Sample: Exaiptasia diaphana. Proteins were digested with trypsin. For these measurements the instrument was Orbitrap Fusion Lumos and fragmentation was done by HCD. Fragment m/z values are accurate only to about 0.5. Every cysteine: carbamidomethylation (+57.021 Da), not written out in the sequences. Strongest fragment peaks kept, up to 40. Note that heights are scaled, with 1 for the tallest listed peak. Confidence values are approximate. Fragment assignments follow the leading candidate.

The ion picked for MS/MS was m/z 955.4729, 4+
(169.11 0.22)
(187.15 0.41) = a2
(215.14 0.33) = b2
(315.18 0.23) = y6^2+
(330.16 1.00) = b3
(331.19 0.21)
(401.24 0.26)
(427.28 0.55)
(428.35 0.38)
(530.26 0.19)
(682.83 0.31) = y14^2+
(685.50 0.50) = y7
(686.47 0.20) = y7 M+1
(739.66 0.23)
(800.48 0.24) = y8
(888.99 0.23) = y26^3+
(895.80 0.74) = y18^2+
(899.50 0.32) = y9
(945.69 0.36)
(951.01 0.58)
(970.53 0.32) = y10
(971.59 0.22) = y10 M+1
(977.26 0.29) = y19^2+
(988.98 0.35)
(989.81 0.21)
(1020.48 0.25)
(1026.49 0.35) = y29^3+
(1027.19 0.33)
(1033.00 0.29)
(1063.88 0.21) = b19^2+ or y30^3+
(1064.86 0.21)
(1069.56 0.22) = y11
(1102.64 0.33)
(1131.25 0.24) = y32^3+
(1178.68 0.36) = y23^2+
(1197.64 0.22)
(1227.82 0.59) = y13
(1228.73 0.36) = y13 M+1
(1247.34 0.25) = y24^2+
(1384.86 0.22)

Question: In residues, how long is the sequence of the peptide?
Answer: Number of residues: 36.

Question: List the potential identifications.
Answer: VDDVSNIIIWGNHSSTQYPDVNHGTVAVDGGSVPIR - firm